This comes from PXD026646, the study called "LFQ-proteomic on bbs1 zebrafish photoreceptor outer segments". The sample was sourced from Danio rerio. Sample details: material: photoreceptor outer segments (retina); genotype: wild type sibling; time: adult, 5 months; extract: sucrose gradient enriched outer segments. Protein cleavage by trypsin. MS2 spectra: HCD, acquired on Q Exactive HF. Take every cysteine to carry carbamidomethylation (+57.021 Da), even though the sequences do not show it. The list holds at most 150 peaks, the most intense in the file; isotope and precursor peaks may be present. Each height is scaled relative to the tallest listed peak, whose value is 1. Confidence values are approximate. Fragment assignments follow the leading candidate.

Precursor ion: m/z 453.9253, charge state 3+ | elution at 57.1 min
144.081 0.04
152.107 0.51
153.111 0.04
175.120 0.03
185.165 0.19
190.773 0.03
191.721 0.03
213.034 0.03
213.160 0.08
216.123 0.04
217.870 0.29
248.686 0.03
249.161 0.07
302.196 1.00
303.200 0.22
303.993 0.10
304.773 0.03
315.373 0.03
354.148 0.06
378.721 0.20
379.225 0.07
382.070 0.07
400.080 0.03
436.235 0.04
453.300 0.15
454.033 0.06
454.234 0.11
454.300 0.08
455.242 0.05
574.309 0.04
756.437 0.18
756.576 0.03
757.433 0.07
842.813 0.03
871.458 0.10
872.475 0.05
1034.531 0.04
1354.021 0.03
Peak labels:
175.120	y1
185.165	a2
213.160	b2
378.721	y6++
379.225	y6++ isotope
436.235	y7++
574.309	y9++
756.437	y6
871.458	y7
1034.531	y8
Leading candidate: LVIYDPNELKR (confident, 99%)
Formula: C62H102N16O18
Explained intensity: 22%
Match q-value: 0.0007
Protein match: Cell adhesion molecule 2a (cadm2a, Q6PFK4)
Location: 323-333
Protein's organism: Danio rerio
Stretches of unproven order: L1-V2, P6-K10